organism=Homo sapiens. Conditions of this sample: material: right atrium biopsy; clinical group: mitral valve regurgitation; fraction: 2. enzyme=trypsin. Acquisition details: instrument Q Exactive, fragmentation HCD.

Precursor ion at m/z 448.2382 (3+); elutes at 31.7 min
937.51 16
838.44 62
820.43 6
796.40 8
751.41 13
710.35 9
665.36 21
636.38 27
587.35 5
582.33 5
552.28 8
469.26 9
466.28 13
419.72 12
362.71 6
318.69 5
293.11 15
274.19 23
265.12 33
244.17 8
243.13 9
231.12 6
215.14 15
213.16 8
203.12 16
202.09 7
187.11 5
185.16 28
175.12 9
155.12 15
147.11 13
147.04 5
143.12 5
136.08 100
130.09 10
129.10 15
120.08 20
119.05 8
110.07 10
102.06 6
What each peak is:
mz,ion
147.11,y1+
466.28,y3+
636.38,y5+
318.69,y5++
751.41,y6+
838.44,y7+
419.72,y7++
937.51,y8+
469.26,y8++
293.11,b2+
129.10,y1-H2O+
130.09,y1-NH3+
820.43,y7-H2O+
265.12,a2+
185.16,internal LV-CO
187.11,internal VS
213.16,internal LV
215.14,internal EL-CO
243.13,internal EL
102.06,Imm-E
136.08,Imm-Y
First choice: YELVSDGLYRK [very high]
Mods: none; Formula: C61H95N15O19; Backbone bonds with an ion: 7 of 10; From protein: Obscurin (OBSCN, Q5VST9); Organism: Homo sapiens; Residues whose order the peaks leave open: Y1-E2, G7-L8, Y9-R10